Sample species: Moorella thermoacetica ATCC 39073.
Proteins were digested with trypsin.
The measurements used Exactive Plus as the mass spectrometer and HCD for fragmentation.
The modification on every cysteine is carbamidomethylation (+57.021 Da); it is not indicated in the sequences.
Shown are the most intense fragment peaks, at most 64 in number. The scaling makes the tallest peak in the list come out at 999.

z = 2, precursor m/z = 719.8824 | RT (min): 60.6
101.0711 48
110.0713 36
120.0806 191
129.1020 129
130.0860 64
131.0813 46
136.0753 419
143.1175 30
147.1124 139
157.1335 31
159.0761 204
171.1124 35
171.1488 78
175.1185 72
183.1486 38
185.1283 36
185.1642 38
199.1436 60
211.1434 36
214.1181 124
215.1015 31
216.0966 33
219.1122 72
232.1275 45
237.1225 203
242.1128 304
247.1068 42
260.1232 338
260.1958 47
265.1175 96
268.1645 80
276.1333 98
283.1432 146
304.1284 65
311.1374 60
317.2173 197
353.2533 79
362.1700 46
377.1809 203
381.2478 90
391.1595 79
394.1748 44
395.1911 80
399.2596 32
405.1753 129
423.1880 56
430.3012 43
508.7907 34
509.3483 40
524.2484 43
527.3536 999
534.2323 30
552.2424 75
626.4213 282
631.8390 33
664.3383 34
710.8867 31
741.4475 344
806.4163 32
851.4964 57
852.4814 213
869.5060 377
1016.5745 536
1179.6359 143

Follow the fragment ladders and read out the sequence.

Precursor (2+) at m/z 719.8824: neutral mass 1437.750 Da.

The y series is read from the C-terminus and starts from water plus a proton (19.018):
y1 147.1124: +128.0946 = K
y2 260.1958: +113.0834 = L/I
y3 317.2173: +57.0215 = G
y4 430.3012: +113.0839 = L/I
y5 527.3536: +97.0524 = P
y6 626.4213: +99.0677 = V
y7 741.4475: +115.0262 = D
y8 869.5060: +128.0585 = Q
y9 1016.5745: +147.0685 = F
y10 1179.6359: +163.0614 = Y
Intact peptide (MH+) less the final y ion: 259.12 = possibly K + M

b ladder as read from the N-terminus, with a proton (1.007) as the base:
b2 159.0761: +158.0688 = possibly A + S, or G + T
b3 260.1232: +101.0471 = T
b4 423.1880: +163.0648 = Y

Result: {158.0688}TYFQDVPLGLK, incomplete where a mass is shown. I and L are not distinguished.

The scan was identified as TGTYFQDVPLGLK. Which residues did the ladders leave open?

Gap 158.0688 -> TG (158.069)
Calculated mass 1437.750 Da; observed 1437.750 Da.

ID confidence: 99%
Explained peaks:
- imm Q, 101.07
- imm F, 120.08
- y1-H2O, 129.10
- y1-NH3, 130.09
- a2, 131.08
- imm Y, 136.08
- LG-CO internal, 143.12
- y1, 147.11
- b2, 159.08
- LG internal, 171.11
- PL-CO internal, 183.15
- PL internal, 211.14
- DV internal, 215.10
- a3, 232.13
- TY-CO internal, 237.12
- b3-H2O, 242.11
- TY-H2O internal, 247.11
- b3, 260.12
- y2, 260.20
- TY internal, 265.12
- PLG internal, 268.16
- FQ internal, 276.13
- YF-CO internal, 283.14
- YF internal, 311.14
- y3, 317.22
- PLGL internal, 381.25
- FQD internal, 391.16
- a4, 395.19
- b4-H2O, 405.18
- b4, 423.19
- y4, 430.30
- y9 2+, 508.79
- y5, 527.35
- b5-H2O, 552.24
- y6, 626.42
- y11-H2O 2+, 631.84
- y7, 741.45
- y8-H2O, 851.50
- y8-NH3, 852.48
- y8, 869.51
- y9, 1016.57
- y10, 1179.64